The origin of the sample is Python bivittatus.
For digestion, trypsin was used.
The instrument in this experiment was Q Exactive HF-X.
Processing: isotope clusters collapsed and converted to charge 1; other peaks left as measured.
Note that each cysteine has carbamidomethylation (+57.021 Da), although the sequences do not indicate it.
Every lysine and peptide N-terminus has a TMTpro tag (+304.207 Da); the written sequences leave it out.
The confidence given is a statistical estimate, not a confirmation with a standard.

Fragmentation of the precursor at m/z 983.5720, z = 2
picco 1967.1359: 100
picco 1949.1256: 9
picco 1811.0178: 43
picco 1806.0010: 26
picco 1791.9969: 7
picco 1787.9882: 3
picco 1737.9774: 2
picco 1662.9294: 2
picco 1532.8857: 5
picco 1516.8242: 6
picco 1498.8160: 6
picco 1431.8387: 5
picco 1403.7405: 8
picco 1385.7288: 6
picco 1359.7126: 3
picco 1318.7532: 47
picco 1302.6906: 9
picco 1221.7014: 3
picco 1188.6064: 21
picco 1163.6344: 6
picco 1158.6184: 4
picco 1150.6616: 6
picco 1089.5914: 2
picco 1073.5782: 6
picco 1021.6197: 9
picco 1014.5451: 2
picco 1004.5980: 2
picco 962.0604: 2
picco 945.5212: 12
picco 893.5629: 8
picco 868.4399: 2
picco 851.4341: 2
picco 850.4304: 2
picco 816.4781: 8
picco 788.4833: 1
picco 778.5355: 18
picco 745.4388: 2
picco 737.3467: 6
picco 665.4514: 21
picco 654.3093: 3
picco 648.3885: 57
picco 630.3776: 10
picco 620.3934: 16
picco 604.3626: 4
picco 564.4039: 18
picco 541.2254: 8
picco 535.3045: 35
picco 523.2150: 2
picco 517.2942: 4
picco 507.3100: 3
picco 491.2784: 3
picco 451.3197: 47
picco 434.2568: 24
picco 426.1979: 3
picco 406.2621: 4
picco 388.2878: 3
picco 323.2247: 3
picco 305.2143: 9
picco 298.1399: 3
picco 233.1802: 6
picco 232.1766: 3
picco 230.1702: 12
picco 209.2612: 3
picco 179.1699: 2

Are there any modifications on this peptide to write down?
The answer is no.

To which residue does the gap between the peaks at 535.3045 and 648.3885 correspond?
Difference 113.0840, in line with leucine or isoleucine (L/I) (residue mass 113.0841).

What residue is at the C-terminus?
Lysine (K).

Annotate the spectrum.
451.3197 -> y1 | 564.4039 -> y2 | 665.4514 -> y3 | 778.5355 -> y4 | 893.5629 -> y5 | 1021.6197 -> y6 | 1150.6616 -> y7 | 1221.7014 -> y8 | 1318.7532 -> y9 | 1431.8387 -> y10 | 1532.8857 -> y11 | 434.2568 -> b1 | 535.3045 -> b2 | 648.3885 -> b3 | 745.4388 -> b4 | 816.4781 -> b5 | 945.5212 -> b6 | 1073.5782 -> b7 | 1188.6064 -> b8 | 1004.5980 -> y6-NH3 | 517.2942 -> b2-H2O | 630.3776 -> b3-H2O | 406.2621 -> a1 | 507.3100 -> a2 | 620.3934 -> a3 | 788.4833 -> a5 | 298.1399 -> int(PAE) | 426.1979 -> int(PAEQ) | 541.2254 -> int(PAEQD) | 654.3093 -> int(PAEQDL) | 305.2143 -> intact tag

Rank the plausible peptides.
ETLPAEQDLTIK
Conf.: 0.99
Lower-ranked matches: none

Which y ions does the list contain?
y1, y2, y3, y4, y5, y6, y7, y8, y9, y10 and y11.

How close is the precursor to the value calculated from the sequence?
The m/z should be 983.5713 in theory, so the error is +0.8 ppm.

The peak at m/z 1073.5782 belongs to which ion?
m/z 1073.5782: b7, the first 7 residues (ETLPAEQ), charge 1+.